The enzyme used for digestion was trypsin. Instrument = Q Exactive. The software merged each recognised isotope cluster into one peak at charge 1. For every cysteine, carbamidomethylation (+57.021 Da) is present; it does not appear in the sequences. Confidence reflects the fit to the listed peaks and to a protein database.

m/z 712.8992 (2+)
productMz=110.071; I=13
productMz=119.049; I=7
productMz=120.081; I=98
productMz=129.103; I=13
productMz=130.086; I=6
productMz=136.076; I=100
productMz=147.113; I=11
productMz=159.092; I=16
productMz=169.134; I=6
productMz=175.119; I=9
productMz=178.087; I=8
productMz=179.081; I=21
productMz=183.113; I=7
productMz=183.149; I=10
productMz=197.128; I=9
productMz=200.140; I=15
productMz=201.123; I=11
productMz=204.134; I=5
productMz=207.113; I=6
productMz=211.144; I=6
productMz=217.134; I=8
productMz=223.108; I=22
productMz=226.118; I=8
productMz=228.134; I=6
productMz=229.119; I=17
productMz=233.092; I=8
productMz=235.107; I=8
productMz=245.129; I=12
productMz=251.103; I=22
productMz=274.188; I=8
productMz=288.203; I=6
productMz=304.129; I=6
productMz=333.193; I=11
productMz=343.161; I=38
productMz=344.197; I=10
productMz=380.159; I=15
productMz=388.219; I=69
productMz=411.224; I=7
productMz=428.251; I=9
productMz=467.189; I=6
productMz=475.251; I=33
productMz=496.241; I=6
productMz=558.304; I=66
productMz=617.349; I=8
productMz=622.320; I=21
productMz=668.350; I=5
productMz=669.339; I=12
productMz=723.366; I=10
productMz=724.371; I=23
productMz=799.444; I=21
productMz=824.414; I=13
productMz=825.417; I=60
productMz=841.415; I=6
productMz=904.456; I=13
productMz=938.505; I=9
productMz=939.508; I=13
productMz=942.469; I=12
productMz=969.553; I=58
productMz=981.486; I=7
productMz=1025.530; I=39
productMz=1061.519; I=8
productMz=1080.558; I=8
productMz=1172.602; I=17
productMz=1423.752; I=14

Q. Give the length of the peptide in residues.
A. 12 residues.

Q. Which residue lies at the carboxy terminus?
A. Lysine, written K.

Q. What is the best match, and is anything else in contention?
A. LDNIGILQPQWK
Confidence: 99%
Other candidates: n/a

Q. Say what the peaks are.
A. 129.103 (y1-H2O); 130.086 (y1-NH3); 147.113 (y1); 159.092 (immonium W); 201.123 (a2); 229.119 (b2); 333.193 (y2); 343.161 (b3); 496.241 (b5-NH3); 558.304 (y4); 669.339 (y5-NH3); 799.444 (y6); 969.553 (y8)

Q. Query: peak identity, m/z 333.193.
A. The identity of the m/z 333.193 peak is y2: the last 2 residues (WK), charge 1+.

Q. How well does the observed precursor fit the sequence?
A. Using the theoretical m/z of 712.8985, one obtains an error of +1.1 ppm.

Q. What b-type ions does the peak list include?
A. b2 and b3.

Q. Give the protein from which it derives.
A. Multifunctional protein CAD (NEMVEDRAFT_v1g189113, A7SF31), residues 1059 to 1070 (shared; other genes: 1).